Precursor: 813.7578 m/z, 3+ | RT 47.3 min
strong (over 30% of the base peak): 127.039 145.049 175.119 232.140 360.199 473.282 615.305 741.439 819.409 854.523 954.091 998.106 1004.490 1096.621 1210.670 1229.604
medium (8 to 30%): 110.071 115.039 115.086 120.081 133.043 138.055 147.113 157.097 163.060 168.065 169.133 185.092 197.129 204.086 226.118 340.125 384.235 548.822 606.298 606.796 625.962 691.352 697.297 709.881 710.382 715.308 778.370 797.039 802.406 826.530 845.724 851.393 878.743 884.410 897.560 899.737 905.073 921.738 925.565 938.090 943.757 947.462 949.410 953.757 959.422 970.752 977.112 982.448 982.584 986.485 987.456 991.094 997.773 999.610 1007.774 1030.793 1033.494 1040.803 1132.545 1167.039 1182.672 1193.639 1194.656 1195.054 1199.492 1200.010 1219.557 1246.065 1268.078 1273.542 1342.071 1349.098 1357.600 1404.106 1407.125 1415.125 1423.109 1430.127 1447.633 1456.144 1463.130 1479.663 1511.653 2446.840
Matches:
  NLRPFLLAGNNPQGQQW(diox)LQGR: low
  NLRPFLIAGNNPQGQQW(diox)LQGR: low
Mass alone cannot separate the I and L versions.
Measured neutral mass: 2438.252 Da
Fragment matches, taking the likeliest candidate: 175.119 is y1 | 232.140 is y2 | 360.199 is y3 | 473.282 is y4 | 691.352 is y5 | 819.409 is y6 | 947.462 is y7 | 1004.490 is y8 | 1132.545 is y9 | 1229.604 is y10 | 615.305 is y10++ | 384.235 is b3 | 741.439 is b6 | 854.523 is b7 | 925.565 is b8 | 982.584 is b9 | 1096.621 is b10 | 548.822 is b10++ | 1210.670 is b11 | 987.456 is y8-NH3 | 606.796 is y10-NH3++ | 1193.639 is b11-NH3 | 709.881 is b13-NH3++ | 826.530 is a7 | 897.560 is a8 | 1182.672 is a11 | 226.118 is int(PQ) | 120.081 is imm. F | 710.382 is b13-NH3++ 13C

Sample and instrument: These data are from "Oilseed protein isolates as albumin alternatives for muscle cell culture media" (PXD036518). Sample conditions: organism: Brassica napus; material: rapeseed protein isolate; extract: alkaline extraction, acid precipitation, soluble at pH 7.2, ultrafiltration 3 kDa. The enzyme used for digestion was trypsin. Note that the data were acquired on Orbitrap Exploris 480 with HCD fragmentation.